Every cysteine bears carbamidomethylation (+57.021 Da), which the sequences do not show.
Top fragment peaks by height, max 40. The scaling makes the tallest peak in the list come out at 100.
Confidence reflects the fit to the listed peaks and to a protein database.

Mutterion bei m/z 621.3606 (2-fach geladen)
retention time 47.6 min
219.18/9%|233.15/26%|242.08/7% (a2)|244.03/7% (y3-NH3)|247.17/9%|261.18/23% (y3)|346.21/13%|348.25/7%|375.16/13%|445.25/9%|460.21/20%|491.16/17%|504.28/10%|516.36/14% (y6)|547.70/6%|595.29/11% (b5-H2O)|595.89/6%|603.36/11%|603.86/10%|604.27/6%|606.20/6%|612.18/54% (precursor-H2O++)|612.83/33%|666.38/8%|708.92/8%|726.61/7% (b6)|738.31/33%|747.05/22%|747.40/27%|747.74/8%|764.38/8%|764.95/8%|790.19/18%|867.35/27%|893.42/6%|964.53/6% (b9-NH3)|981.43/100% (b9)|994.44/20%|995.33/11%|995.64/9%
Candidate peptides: {"RLTELIGPTGGK": 0.60, "another sequence or form": 0.40}
Precursor neutral mass: 1240.707 Da

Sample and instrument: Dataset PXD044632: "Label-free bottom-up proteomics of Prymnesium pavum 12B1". The biological source of the sample is Prymnesium parvum. Sample details: strain: 12B1; material: lyophilized cell pellet; extract: tryptic peptides (urea/SDS lysate). Protein digestion was performed with trypsin. MS/MS on Orbitrap Fusion, fragmentation by CID. Fragments were measured at unit resolution, so match them within 0.5 m/z.